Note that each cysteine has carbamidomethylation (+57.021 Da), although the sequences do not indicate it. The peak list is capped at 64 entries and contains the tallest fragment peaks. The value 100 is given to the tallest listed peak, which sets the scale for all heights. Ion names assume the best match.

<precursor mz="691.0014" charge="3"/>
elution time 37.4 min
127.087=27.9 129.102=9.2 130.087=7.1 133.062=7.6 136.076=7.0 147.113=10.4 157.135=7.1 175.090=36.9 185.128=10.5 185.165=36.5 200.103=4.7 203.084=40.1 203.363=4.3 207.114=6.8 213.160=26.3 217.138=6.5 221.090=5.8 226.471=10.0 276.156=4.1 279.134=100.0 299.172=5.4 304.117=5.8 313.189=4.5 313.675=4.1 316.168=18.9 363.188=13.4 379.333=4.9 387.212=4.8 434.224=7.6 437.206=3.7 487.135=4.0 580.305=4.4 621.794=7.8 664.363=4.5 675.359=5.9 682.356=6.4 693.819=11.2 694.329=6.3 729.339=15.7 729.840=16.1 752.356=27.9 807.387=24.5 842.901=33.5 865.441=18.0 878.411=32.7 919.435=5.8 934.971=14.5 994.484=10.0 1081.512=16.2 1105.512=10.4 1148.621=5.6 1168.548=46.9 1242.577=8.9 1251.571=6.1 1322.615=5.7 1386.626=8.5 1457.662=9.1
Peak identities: 129.102 y1-H2O | 130.087 y1-NH3 | 147.113 y1 | 157.135 internal IA-CO | 175.090 a2 | 185.128 internal IA | 200.103 internal AAG | 203.084 b2 | 276.156 y2 | 299.172 internal AAGV | 313.189 internal QLA | 316.168 b3 | 363.188 y3 | 387.212 b4 | 434.224 y4 | 621.794 y10++ | 675.359 y6 | 693.819 y12++ | 729.339 y13++ | 729.840 y13++ isotope | 807.387 y15++ | 842.901 y16++ | 878.411 y17++ | 919.435 y8 | 934.971 y18++ | 1105.512 y9 | 1242.577 y10 | 1386.626 y12 | 1457.662 y13
Possible identities:
* AMIAAGVAGSHWEDQLASEK, very high
Chemical formula: C89H139N25O30S
Theoretical neutral mass: 2069.9840 Da
Precursor error: -0.8 ppm
Cleavages seen: 14 of 19
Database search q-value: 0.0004
Measured neutral mass: 2069.982 Da
Residues whose order the peaks leave open: A1-M2, G6-V7, G9-S10, E13-D14, Q15-L16

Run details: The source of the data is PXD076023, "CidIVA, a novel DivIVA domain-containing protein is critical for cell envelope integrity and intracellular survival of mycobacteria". Experimental condition: organism: Mycobacterium smegmatis; material: cell lysate immunoprecipitate; treatment: anti-FLAG pull-down; time: 12 h growth. Enzymatic digestion was performed using trypsin. Fragmentation was carried out by HCD, with orbitrap as the instrument.